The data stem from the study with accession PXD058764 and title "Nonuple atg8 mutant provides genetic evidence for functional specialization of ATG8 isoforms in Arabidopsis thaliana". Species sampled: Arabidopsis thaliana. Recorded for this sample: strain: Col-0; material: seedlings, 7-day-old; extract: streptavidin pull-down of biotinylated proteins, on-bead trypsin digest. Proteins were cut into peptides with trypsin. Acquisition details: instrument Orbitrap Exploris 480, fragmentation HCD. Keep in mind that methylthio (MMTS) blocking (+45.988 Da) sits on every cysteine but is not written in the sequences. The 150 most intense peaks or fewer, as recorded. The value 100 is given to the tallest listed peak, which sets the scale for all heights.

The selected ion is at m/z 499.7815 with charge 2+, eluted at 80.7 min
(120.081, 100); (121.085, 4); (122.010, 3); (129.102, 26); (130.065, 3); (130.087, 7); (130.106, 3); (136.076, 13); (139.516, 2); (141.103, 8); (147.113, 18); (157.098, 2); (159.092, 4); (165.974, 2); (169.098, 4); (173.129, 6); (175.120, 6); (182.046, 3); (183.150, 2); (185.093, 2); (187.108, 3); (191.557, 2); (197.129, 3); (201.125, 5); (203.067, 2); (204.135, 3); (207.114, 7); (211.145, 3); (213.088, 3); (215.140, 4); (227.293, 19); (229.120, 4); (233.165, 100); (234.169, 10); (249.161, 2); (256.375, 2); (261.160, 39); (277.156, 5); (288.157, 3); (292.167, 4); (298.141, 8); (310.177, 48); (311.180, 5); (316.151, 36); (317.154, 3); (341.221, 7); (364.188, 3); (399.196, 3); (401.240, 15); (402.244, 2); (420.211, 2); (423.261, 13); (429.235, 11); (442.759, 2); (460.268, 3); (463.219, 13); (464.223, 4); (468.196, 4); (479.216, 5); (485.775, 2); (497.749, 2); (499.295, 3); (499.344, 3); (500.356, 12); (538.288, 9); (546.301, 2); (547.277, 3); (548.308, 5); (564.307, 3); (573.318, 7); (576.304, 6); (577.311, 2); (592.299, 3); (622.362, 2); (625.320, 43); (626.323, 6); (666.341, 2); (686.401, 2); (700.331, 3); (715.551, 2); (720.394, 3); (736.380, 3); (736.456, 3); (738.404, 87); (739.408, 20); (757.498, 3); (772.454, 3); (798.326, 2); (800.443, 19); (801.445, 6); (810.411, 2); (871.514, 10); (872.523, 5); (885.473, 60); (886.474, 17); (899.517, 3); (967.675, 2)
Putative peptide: IFLSDIYK (confidence 0.99)
Mods: none | Error: +0.0 ppm | Bond coverage: 7 of 7 | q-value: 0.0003 | Neutral mass: 997.548 Da | Order not fixed by the main ion series: none
Peak labels: 233.165 is a2; 120.081 is Imm-F; 738.404 is y6; 885.473 is y7; 310.177 is y2; 625.320 is y5; 261.160 is b2; 316.151 is internal LSD; 129.102 is y1-18; 739.408 is y6 13C; 147.113 is y1; 886.474 is y7 13C; 136.076 is Imm-Y; 463.219 is internal FLSD; 423.261 is y3; 429.235 is internal LSDI; 234.169 is a2 13C; 538.288 is y4; 298.141 is internal LSD-18; 130.087 is y1-17; 576.304 is b5; 626.323 is y5 13C; 173.129 is internal LS-28; 201.125 is internal LS; 548.308 is a5; 277.156 is internal IY; 479.216 is internal SDIY; 311.180 is y2 13C; 292.167 is y2-18; 121.085 is Imm-F 13C; 229.120 is internal DI; 464.223 is internal FLSD 13C; 317.154 is internal LSD 13C; 720.394 is y6-18; 130.106 is y1-18 13C; 577.311 is b5 13C; 203.067 is internal SD; 249.161 is internal IY-28